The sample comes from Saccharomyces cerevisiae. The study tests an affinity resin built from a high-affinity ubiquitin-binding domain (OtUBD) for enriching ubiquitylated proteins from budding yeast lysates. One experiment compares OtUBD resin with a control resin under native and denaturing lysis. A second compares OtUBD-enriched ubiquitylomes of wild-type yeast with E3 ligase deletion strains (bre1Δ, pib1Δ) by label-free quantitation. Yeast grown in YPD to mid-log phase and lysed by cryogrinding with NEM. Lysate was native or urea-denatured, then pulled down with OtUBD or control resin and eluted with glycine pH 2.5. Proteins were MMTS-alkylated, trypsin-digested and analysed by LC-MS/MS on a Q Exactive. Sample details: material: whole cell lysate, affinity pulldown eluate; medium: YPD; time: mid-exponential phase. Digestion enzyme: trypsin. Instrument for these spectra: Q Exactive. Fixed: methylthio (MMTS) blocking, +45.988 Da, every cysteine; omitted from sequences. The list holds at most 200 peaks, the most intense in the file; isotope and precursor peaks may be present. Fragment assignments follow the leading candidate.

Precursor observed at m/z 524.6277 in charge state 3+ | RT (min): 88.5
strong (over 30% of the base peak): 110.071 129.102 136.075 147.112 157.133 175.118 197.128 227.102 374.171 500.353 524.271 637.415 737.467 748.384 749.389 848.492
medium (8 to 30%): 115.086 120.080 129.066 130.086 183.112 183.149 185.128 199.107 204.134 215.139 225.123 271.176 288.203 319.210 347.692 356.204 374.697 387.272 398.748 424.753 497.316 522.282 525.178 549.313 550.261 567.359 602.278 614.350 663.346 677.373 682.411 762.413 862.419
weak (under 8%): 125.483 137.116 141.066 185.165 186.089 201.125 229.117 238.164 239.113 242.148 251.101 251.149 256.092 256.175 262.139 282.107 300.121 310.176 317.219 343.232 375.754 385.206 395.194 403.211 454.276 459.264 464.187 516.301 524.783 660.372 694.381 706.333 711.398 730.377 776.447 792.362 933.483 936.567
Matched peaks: 147.112 is y1, 262.139 is y2, 748.384 is y6, 374.697 is y6(2+), 129.102 is b2(2+), 614.350 is b5, 711.398 is b6, 356.204 is b6(2+), 130.086 is y1-NH3, 730.377 is y6-H2O, 694.381 is b6-NH3, 347.692 is b6-NH3(2+), 374.171 is int(PEF), 602.278 is int(PEFID), 120.080 is imm(F), 749.389 is y6+i
Ranked matches: {"KKEVEPIPEFIDK": "near certain"}
Molecular formula: C73H118N16O22
Mass error: +0.4 ppm
Share of listed intensity explained: 27%
Backbone bonds with an ion: 6 of 12
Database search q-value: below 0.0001
Looks chimeric with: LAQGLLHLGK, charge 2, m/z 525.33; its peaks: 185.128 is b2, 204.134 is y2, 317.219 is y3, 454.276 is y4, 567.359 is y5, 737.467 is y7